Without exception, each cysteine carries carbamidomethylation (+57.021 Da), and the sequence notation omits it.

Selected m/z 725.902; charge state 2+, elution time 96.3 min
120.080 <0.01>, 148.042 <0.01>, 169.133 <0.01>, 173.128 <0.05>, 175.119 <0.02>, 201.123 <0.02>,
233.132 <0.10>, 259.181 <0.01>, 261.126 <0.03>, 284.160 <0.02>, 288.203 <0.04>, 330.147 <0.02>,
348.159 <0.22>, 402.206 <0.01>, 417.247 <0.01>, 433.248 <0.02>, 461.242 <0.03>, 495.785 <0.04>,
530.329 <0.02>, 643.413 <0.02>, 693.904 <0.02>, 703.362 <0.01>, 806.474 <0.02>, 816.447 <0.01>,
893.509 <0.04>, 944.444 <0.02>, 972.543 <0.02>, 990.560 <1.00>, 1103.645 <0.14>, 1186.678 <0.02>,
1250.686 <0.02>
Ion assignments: [(175.119, "y1"), (288.203, "y2"), (417.247, "y3"), (530.329, "y4"), (643.413, "y5"), (806.474, "y6"), (893.509, "y7"), (990.560, "y8"), (495.785, "y8++"), (1103.645, "y9"), (1250.686, "y10"), (201.123, "b2"), (348.159, "b3"), (461.242, "b4"), (972.543, "y8-H2O"), (1186.678, "y10-CH4SO"), (284.160, "b3-CH4SO"), (330.147, "b3-H2O"), (173.128, "a2"), (433.248, "a4"), (693.904, "p-CH4SO++"), (233.132, "internal LM(ox)-CO"), (261.126, "internal LM(ox)"), (703.362, "internal PSYIIE")]
Ranked matches:
* SLM(ox)IPSYIIELR (almost certain)
PTMs: oxidation on M3 | Chemical formula: C66H111N15O19S | Cleavages seen: 10 of 11 | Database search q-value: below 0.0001 | Neutral mass: 1449.789 Da | Order not shown by the fragments: S1-L2

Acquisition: The sample comes from Lathyrus oleraceus. The sample: material: chloroplast membrane fraction; extract: sucrose gradient membrane fraction, in-gel tryptic digest. Digested with trypsin. Tandem mass spectra were obtained on Orbitrap Eclipse.